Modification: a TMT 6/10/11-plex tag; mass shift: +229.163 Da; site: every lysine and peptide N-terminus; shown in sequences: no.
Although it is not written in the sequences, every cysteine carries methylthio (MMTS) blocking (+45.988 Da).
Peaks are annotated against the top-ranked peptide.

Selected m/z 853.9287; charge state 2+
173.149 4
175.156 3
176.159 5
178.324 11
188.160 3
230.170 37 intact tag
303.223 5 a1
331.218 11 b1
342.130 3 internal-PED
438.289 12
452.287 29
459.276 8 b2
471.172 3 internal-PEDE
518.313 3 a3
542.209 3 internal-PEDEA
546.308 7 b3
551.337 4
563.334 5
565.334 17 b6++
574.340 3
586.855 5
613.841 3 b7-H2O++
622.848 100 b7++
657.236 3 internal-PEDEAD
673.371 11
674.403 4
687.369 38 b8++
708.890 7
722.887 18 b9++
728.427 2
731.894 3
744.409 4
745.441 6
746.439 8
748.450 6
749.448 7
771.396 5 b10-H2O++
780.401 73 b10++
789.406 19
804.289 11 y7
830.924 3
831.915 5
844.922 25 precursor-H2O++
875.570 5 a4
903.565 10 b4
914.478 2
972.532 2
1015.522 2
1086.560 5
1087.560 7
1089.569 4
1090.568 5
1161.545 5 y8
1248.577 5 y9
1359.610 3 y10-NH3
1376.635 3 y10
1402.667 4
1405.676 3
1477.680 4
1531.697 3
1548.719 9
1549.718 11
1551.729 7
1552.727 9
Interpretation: TQSKPEDEADE
How sure: 0.99
Alternatives: none in contention
Cleavages seen: 9 of 10
Measured neutral mass: 1705.843 Da
Peptide ends: one end was not made by the enzyme
Residues whose order the peaks leave open: P5-E6

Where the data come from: The biological material was derived from Mus musculus. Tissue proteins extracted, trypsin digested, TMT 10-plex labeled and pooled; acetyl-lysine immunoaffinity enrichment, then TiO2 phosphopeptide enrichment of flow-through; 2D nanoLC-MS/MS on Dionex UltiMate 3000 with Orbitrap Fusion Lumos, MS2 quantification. Sample details: strain: C57BL/6J; material: quadriceps muscle; extract: TiO2 phosphopeptide enrichment (acetyl-lysine flow-through); sex: male; mixed groups: young, aged, aged + Corylin, pooled reference. Digestion: trypsin. MS/MS acquired on Orbitrap Fusion Lumos.